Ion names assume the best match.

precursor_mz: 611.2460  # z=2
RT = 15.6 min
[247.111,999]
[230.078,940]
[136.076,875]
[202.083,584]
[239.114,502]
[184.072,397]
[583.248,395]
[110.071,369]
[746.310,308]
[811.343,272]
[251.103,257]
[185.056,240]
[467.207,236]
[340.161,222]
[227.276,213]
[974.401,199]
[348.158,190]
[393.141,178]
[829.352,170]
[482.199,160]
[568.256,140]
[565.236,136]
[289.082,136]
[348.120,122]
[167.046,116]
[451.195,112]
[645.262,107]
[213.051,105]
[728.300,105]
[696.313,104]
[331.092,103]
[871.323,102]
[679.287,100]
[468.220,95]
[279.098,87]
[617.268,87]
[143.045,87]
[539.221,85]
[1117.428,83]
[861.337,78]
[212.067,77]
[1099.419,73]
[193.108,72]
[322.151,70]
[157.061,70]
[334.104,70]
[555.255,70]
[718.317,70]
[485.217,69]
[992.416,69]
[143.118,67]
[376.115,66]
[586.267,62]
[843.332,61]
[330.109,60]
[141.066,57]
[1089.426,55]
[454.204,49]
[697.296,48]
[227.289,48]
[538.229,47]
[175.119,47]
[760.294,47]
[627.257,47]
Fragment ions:
mz,ion
247.111,y_2
348.158,y_3
485.217,y_4
586.267,y_5
829.352,y_7
992.416,y_8
230.078,b_2
393.141,b_3
467.207,y_4-H2O
568.256,y_5-H2O
696.313,y_6-H2O
697.296,y_6-NH3
811.343,y_7-H2O
974.401,y_8-H2O
1089.426,y_9-H2O
212.067,b_2-H2O
213.051,b_2-NH3
376.115,b_3-NH3
202.083,a_2
239.114,internal TH
251.103,internal DY-CO
279.098,internal DY
322.151,internal THT-H2O
340.161,internal THT
468.220,internal QTHT
482.199,internal DQTH
110.071,imm(H)
136.076,imm(Y)
Candidates:
* NDYDQTHTPM - very high, 99%
Modified residues: none; Calculated monoisotopic mass: 1220.4768 Da; Share of listed intensity explained: 64%; Cleavages seen: 6 of 9; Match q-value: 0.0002; Observed mass: 1220.477 Da; Specificity: one end was not made by the enzyme; Order not shown by the fragments: N1-D2, D4-Q5, P9-M10

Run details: Digestion was done with trypsin. Spectra were acquired by HCD fragmentation.